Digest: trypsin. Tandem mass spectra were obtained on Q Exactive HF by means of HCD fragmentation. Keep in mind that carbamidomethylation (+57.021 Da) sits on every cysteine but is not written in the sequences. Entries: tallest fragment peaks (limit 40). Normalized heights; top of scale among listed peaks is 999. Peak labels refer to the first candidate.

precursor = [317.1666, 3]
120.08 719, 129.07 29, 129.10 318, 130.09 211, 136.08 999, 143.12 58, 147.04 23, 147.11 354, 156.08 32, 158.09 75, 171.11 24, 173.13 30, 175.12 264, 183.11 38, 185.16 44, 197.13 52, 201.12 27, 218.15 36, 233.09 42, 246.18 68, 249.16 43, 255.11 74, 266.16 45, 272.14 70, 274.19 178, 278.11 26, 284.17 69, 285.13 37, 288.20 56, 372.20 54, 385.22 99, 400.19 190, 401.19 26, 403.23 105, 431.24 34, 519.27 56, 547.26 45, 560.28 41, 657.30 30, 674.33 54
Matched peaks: y1 = 175.12, y2 = 274.19, y3 = 403.23, b2 = 272.14, b4 = 400.19, b5 = 547.26, y1-NH3 = 158.09, y3-H2O = 385.22, b2-NH3 = 255.11, a4 = 372.20, a5 = 519.27, immonium F = 120.08
Best hit: DRAGFEVR
Certainty: high
Elemental formula: C40H64N14O13
Theoretical neutral mass: 948.4777 Da
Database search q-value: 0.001
Measured neutral mass: 948.478 Da